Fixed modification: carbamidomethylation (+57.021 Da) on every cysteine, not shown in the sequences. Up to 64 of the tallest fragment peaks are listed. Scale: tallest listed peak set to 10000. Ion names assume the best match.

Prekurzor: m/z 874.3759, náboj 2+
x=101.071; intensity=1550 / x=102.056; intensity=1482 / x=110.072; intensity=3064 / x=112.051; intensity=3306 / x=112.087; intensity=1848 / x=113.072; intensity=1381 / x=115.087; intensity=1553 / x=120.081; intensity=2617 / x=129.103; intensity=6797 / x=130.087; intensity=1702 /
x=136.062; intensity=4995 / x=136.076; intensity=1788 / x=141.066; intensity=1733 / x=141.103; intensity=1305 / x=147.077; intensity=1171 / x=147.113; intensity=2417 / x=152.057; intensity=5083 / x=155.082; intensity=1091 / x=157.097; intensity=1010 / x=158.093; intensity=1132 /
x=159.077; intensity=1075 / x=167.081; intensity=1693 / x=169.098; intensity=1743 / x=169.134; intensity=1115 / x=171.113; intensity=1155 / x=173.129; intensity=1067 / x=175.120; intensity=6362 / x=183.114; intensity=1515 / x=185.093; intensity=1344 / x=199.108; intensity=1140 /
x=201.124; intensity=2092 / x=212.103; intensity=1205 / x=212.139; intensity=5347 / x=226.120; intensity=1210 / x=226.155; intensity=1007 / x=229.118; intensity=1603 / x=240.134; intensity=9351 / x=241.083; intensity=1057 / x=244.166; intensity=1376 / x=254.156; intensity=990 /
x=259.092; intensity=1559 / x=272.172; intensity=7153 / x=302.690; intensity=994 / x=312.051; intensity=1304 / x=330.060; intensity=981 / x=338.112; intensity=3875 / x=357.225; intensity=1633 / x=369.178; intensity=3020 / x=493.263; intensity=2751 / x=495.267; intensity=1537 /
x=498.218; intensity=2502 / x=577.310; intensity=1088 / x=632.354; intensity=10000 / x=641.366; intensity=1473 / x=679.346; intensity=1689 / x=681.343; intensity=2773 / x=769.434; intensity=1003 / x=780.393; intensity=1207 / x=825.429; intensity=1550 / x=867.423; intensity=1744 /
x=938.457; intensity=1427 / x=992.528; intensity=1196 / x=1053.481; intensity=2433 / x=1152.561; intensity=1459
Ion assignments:
ion	m/z
y1	147.113
y5	493.263
y6	679.346
y7	780.393
y8	867.423
y9	938.457
y10	1053.481
y11	1152.561
b3	338.112
y1-H2O	129.103
y1-NH3	130.087
b2-H3PO4	141.066
b3-H3PO4	240.134
b4-H3PO4	369.178
b5-H3PO4	498.218
immonium E	102.056
Call: S[Phospho]AVEEVDASTWGSTTK (prob. 99%)
Modifications: phosphorylation on S1; Calculated monoisotopic mass: 1746.7349 Da; Precursor error: +1.3 ppm; Intensity explained: 31%; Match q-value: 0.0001; Stretches of unproven order: S1-V3, G12-T15

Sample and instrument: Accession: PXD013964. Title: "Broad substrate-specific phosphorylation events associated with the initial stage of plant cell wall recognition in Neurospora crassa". Taxonomy: Neurospora crassa. Conditions of this sample: strain: FGSC 2489; genotype: wild type; medium: Vogel's salts, pre-grown on 2% sucrose; treatment: D-xylose; dose: 2 mM; time: 2 minute; extract: IMAC phosphopeptide enrichment. The protease here was trypsin. The mass spectrometer used for acquisition was Q Exactive.